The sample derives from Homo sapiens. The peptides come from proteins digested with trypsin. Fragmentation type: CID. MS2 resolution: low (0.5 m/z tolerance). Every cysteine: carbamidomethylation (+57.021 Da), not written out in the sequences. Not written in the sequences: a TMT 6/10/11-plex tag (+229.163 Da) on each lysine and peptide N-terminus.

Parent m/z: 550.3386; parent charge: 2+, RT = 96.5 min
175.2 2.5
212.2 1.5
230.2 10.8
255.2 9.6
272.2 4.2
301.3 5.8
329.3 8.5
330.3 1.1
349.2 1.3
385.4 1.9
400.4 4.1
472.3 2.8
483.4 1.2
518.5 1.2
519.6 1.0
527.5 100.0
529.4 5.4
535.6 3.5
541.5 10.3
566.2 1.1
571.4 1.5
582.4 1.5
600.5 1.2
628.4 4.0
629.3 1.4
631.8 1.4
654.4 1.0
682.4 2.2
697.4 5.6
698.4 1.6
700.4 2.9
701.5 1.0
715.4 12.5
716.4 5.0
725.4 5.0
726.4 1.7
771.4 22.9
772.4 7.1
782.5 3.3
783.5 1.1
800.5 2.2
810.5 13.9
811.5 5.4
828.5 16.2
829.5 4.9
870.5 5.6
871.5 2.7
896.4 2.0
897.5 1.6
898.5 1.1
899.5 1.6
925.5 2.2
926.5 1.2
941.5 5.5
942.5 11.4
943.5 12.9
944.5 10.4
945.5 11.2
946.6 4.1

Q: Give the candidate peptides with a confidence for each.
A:
- VAT(fo)VSLPR (90%)

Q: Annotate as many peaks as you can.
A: y7 771.4, b6 828.5, b6-18 810.5, b5 715.4, p-18^2 541.5, y2-17 255.2, b1 329.3, y7 iso1 772.4, a1 301.3, b5-18 697.4, b6-18 iso1 811.5, b3 529.4, b5 iso1 716.4, b6 iso1 829.5, y2 272.2, b2 400.4, b4 628.4, y6 700.4, y4 472.3, y1 175.2, y6-18 682.4, a6 800.5, b7 925.5, b5-18 iso1 698.4, b4 iso1 629.3, b7 iso1 926.5, y6 iso1 701.5